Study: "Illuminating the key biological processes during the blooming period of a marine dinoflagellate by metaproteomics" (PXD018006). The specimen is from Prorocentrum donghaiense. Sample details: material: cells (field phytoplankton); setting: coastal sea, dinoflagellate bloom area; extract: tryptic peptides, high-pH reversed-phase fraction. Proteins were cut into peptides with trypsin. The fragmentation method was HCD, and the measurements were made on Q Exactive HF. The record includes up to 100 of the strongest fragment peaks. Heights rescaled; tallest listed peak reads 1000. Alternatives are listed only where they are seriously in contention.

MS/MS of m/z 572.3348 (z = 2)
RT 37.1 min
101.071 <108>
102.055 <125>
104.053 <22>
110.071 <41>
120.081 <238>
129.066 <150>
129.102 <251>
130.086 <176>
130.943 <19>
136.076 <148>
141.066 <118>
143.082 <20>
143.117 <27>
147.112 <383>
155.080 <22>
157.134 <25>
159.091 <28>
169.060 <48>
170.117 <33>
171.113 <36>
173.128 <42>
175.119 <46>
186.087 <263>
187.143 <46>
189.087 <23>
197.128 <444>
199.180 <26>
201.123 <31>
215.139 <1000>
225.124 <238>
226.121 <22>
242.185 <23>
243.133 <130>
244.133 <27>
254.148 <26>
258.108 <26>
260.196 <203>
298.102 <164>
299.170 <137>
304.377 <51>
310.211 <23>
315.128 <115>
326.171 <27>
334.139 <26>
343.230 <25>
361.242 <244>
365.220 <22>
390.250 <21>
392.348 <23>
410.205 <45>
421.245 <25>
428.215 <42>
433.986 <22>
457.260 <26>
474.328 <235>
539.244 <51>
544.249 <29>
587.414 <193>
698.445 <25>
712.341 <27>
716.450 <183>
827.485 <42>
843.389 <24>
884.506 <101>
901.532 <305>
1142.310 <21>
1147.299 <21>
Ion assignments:
mz,ion
215.139,a2
147.112,y1
901.532,y8
186.087,internal-GQ
129.102,y1-H2O
361.242,y3
225.124,b2-H2O
474.328,y4
260.196,y2
587.414,y5
716.450,y6
130.086,y1-NH3
299.170,internal-LGQ
243.133,b2
102.055,a1
315.128,internal-GQE
101.071,Imm-Q
884.506,y8-NH3
539.244,b5-H2O
410.205,b4-H2O
428.215,b4
827.485,y7-NH3
171.113,internal-LG
143.117,internal-LG-CO
258.108,internal-QE
698.445,y6-H2O
343.230,y3-H2O
242.185,y2-H2O
Candidates:
  ELGQEILTLK [99%]
Mods: none; Theoretical neutral mass: 1142.6547 Da; Precursor mass error: +0.3 ppm; Explained intensity: 68%; Bond coverage: 7 of 9; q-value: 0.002; Neutral mass: 1142.655 Da